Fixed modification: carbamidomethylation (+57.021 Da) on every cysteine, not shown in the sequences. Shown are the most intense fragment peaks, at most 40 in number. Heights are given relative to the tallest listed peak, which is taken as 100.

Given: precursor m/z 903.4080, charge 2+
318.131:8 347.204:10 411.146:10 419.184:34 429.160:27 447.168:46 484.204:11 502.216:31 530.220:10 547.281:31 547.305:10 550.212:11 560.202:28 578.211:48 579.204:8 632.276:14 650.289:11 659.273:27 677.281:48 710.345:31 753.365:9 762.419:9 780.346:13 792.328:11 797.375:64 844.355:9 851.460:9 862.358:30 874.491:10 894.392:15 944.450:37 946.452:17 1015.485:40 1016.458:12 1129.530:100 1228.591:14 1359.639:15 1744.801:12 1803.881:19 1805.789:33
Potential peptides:
* TESEMVNAFSYAEATR (99%)
Molecular formula: C76H116N20O29S
Share of listed intensity explained: 72%
Cleavages seen: 10 of 15
Source protein: Probable mitochondrial import receptor subunit tom70 (tom70, O14217)
Location: 590-605
Protein's organism: Schizosaccharomyces pombe
Observed mass: 1804.801 Da
Matched peaks: b3 at 318.13, y3 at 347.20, b4-H2O at 429.16, b4 at 447.17, y5 at 547.28, b5-H2O at 560.20, b5 at 578.21, b6-H2O at 659.27, b6 at 677.28, y6 at 710.35, y7-NH3 at 780.35, y7 at 797.38, b8-H2O at 844.36, b8 at 862.36, precursor-H2O(2+) at 894.39, y8 at 944.45, y9 at 1015.49, y10 at 1129.53, y11 at 1228.59, y12 at 1359.64, precursor at 1805.79

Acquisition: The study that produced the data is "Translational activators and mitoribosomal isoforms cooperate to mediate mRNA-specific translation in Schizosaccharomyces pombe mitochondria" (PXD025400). Source species: Schizosaccharomyces pombe 927. Recorded for this sample: material: mitochondria; extract: anti-cMyc immunoprecipitate. The digesting enzyme was trypsin. The instrument in this experiment was timsTOF Pro.